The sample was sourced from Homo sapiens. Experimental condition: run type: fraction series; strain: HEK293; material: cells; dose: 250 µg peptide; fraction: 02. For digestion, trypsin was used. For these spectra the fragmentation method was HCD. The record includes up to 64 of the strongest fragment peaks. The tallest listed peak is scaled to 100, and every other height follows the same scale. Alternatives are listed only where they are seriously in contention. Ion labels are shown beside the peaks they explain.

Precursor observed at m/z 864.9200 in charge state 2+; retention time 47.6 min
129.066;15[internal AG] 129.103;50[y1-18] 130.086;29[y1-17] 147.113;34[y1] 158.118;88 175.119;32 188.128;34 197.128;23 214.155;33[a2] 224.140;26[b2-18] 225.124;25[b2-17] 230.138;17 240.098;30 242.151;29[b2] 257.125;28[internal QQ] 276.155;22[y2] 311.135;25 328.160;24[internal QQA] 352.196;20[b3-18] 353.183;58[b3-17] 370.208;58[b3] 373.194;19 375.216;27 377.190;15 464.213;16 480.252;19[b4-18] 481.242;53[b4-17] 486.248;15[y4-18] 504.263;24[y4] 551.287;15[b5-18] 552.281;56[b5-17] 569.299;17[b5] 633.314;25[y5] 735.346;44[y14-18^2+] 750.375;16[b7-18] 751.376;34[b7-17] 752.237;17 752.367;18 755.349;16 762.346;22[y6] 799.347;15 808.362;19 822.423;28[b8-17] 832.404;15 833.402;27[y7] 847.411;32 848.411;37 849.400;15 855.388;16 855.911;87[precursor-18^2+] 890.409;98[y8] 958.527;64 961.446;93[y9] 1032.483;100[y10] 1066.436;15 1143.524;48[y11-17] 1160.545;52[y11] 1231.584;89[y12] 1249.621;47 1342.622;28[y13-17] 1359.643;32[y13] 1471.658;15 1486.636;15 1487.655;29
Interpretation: QLQQAQAAGAEQ(deam)EVEK (confidence 0.99)
Modifications: deamidation on Q12
Molecular formula: C71H117N21O29
Share of listed intensity explained: 67%
Bond coverage: 13 of 15
From protein: Flap endonuclease 1 (FEN1, P39748)
Position in protein: 110-125
Species: Homo sapiens
Neutral mass: 1727.825 Da